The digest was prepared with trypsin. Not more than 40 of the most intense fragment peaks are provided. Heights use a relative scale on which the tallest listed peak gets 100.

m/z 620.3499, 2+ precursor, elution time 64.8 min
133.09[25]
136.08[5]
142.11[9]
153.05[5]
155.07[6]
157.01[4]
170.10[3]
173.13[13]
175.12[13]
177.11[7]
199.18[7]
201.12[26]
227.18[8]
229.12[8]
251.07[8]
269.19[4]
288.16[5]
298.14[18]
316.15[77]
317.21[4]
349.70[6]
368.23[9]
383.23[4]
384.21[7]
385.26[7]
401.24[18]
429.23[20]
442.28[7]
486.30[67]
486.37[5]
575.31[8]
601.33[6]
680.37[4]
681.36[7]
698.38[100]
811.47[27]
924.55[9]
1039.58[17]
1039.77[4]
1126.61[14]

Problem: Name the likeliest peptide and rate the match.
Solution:
* ISDILPDTPLR, 99%

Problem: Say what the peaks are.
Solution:
  173.13 a2
  175.12 y1
  199.18 int. IL-28
  201.12 b2
  227.18 int. IL
  229.12 int. DI
  288.16 a3
  298.14 b3-18
  316.15 b3
  349.70 y6^2+
  368.23 y3-17
  385.26 y3
  401.24 a4
  429.23 b4
  486.30 y4
  601.33 y5
  680.37 y6-18
  681.36 y6-17
  698.38 y6
  811.47 y7
  924.55 y8
  1039.58 y9
  1126.61 y10